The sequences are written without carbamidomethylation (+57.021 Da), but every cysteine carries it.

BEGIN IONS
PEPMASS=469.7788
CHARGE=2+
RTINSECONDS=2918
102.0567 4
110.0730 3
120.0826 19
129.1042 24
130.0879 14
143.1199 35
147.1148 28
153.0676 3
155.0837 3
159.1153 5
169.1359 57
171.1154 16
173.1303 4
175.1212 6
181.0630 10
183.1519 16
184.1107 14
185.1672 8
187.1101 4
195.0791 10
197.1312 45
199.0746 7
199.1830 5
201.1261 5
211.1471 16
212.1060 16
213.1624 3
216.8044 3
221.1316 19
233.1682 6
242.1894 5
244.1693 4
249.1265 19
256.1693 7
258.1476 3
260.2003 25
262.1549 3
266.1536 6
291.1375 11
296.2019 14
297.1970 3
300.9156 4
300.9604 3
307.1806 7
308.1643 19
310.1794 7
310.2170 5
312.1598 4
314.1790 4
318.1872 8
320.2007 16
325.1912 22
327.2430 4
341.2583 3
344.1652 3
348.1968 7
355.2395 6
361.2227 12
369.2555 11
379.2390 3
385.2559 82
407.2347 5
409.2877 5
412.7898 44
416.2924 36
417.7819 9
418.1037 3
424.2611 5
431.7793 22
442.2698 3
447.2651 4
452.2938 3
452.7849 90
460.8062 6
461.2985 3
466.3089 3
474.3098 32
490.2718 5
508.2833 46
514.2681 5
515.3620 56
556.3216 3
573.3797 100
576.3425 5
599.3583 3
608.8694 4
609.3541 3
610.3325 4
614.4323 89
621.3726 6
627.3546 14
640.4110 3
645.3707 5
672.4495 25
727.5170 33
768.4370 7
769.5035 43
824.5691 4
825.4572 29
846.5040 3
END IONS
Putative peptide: IGFIPTYK
Reliability: 0.90
Modifications: none | Chemical formula: C47H71N9O11 | Calculated mass: 937.5273 Da | Intensity explained: 16% | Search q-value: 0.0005 | Observed mass: 937.543 Da
Annotation: y1 (147.1148); y2 (310.1794); y4 (508.2833); y5 (621.3726); y6 (768.4370); y7 (825.4572); b2 (171.1154); b3 (318.1872); y1-H2O (129.1042); y1-NH3 (130.0879); y4-H2O (490.2718); a2 (143.1199); Imm-F (120.0826)
Likely interfering peptide: NPLVVGVLK [z=2] - b2 (212.1060); y2 (260.2003); b3 (325.1912); y4 (416.2924); b4 (424.2611); y5 (515.3620); y6 (614.4323); y7 (727.5170); y8 (824.5691)

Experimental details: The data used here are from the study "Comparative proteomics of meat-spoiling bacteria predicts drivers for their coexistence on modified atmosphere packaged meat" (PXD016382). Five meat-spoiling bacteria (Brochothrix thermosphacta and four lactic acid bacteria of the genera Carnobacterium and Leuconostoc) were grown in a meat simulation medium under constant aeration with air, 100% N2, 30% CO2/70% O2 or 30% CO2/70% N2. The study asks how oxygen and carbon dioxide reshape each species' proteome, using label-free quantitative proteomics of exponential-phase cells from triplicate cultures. Experimental condition: material: bacterial cells; medium: meat simulation medium; time: exponential growth phase. Cleaved with trypsin. Fragment spectra were generated by HCD and measured on Q Exactive HF-X.